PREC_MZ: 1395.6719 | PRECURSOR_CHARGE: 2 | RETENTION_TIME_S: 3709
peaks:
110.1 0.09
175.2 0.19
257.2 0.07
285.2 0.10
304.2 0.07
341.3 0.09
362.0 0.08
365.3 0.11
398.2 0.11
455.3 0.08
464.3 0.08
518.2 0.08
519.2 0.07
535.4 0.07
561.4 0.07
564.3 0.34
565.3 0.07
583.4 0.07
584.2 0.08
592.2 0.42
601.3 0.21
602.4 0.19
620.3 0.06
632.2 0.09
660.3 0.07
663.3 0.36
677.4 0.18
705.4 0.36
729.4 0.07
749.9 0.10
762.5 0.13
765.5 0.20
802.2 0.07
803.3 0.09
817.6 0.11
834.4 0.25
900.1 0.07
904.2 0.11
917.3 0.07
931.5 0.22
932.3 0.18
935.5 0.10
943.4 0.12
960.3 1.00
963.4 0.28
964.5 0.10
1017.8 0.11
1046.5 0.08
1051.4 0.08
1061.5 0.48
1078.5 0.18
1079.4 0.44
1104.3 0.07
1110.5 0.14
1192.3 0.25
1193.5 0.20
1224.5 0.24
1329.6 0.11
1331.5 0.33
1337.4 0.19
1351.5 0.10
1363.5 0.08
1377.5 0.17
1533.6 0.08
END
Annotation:
- 960.3: y9+
- 1061.5: y10+
- 592.2: b5+
- 663.3: y6+
- 705.4: b6+
- 564.3: a5+
- 963.4: b8+
- 834.4: b7+
- 1224.5: y11+
- 1337.4: b11-NH3+ or y12+
- 175.2: y1+
- 677.4: a6+
- 1110.5: b9+
- 762.5: y7+
- 943.4: y9-NH3+
- 964.5: b8+ 13C
- 935.5: a8+
- 341.3: b3+
- 110.1: imm. H
- 455.3: b4+
- 1533.6: y14+
- 464.3: y3+
- 518.2: y4-NH3+
- 660.3: y12-H2O++
- 535.4: y4+
- 304.2: y2+
Likeliest peptide: LVQNHLEEM[Oxidation]M[Oxidation]PVIYTPTVGAAC[Carbamidomethyl]ER (0.99)
Mods: oxidation on M9, oxidation on M10 and carbamidomethylation on C22
Elemental formula: C119H192N32O39S3
Backbone bonds with an ion: 17 of 23
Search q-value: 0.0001
Order not shown by the fragments: L1-Q3, P11-I13, P16-T17, G19-A20

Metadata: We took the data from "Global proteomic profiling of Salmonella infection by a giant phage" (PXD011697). The biological material was derived from Salmonella phage SPN3US. The peptides come from proteins digested with trypsin. For these measurements the instrument was Orbitrap Fusion Lumos. Fragments were measured at unit resolution, so match them within 0.5 m/z.